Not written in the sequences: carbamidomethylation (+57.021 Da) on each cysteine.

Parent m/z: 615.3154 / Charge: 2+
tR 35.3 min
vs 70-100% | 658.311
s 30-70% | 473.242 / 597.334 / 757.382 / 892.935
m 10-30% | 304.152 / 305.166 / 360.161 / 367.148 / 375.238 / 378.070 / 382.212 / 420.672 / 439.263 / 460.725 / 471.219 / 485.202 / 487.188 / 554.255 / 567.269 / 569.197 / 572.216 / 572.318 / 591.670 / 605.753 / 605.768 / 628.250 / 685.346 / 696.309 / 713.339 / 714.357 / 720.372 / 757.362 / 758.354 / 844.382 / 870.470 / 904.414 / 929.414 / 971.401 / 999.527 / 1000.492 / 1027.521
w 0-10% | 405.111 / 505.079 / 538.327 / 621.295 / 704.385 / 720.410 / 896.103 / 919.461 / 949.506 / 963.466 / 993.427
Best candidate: MVELVPAEGER
Est. probability: 0.70
Neutral mass: 1228.616 Da
Marked peaks: {"y6": 658.311, "y7": 757.382, "y8": 870.470, "y9": 999.527, "b3": 360.161, "b4": 473.242, "b5": 572.318}

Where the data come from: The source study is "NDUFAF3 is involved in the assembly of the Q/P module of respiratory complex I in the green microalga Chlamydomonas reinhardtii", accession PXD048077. Organism: Chlamydomonas reinhardtii. Conditions of this sample: material: purified mitochondria; extract: immunoprecipitation eluate. Proteolysis: trypsin. Spectrometer: Q Exactive.